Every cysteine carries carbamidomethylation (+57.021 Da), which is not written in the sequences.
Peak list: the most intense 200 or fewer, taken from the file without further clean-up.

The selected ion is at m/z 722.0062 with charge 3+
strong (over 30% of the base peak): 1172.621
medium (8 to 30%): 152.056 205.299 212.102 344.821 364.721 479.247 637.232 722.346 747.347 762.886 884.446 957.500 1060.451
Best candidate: REEETQTADFPIEENVEK
Confidence in the match: possible, 60%
Precursor neutral mass: 2162.997 Da
Interpreted peaks: 957.500 y8; 1060.451 b9; 479.247 y8++; 747.347 y6

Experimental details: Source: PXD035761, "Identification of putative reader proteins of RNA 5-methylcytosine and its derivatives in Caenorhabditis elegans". Organism of origin: Caenorhabditis elegans. Sample conditions: material: whole worm lysate, RNA bait pulldown; time: gravid adult; medium: NGM plates with E. coli HB101. Digestion was done with trypsin. The instrument was Q Exactive. Note that fragments of known charge are reported as if singly charged.